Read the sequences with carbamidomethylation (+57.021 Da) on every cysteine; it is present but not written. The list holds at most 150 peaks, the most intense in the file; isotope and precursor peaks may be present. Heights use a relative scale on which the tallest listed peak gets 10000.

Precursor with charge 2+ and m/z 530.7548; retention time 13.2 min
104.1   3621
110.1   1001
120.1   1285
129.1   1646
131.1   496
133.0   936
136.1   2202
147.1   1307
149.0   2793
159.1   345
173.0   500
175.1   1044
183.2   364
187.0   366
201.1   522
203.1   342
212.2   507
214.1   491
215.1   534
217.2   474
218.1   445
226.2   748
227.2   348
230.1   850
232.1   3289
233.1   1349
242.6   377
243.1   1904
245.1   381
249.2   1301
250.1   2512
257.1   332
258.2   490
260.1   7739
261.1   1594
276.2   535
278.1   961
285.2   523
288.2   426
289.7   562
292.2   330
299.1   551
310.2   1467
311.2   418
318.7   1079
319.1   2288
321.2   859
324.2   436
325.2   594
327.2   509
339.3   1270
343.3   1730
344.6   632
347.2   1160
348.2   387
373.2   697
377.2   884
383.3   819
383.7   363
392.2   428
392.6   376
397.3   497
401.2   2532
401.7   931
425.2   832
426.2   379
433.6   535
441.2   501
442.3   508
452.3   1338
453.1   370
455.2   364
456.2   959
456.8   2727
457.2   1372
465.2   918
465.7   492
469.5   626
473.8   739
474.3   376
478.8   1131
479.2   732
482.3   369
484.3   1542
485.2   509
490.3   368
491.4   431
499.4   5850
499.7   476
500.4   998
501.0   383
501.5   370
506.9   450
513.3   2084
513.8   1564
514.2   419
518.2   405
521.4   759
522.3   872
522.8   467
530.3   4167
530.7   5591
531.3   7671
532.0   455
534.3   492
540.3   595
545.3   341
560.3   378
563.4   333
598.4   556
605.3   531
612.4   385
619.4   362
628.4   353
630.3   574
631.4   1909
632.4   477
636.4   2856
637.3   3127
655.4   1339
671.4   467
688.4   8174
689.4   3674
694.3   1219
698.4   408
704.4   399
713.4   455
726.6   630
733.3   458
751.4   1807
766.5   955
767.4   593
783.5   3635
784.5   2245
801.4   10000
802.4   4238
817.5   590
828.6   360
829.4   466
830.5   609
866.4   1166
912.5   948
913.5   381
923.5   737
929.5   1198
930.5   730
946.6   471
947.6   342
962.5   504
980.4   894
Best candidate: MQIGFHDGR
Match confidence: confident
Molecular formula: C45H69N15O13S | Calculated monoisotopic mass: 1059.4920 Da | Precursor mass error: +2.9 ppm | Bond coverage: 8 of 8 | Source protein: Small ribosomal subunit protein eS4 (rps4e, A9A5I3) | Protein's organism: Nitrosopumilus maritimus | Measured neutral mass: 1059.495 Da | Order not shown by the fragments: none
Peaks accounted for: 110.1 immonium H | 120.1 immonium F | 175.1 y1+ | 215.1 y2-NH3+ | 232.1 y2+ or a2+ | 243.1 b2-NH3+ | 260.1 b2+ | 347.2 y3+ | 373.2 b3+ | 401.2 y7++ | 465.2 y8++ | 484.3 y4+ | 485.2 y4+ iso1 | 560.3 b5-NH3+ | 631.4 y5+ | 632.4 y5+ iso1 | 671.4 y6-NH3+ | 688.4 y6+ | 689.4 y6+ iso1 | 801.4 y7+ | 802.4 y7+ iso1 | 829.4 b7+ | 912.5 y8-NH3+ | 913.5 y8-NH3+ iso1 | 929.5 y8+ | 930.5 y8+ iso1

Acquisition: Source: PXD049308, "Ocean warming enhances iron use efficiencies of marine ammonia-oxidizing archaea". The sample derives from Nitrosopumilus maritimus SCM1. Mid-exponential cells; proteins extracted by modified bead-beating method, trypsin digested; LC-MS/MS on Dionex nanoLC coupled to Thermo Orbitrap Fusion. Sample details: strain: SCM1; material: whole cells; medium: trace metal clean medium with 1 mM ammonia. Protease for the digest: trypsin. The spectra were recorded on Orbitrap Fusion. Expect fragment mass errors of up to 0.5 m/z.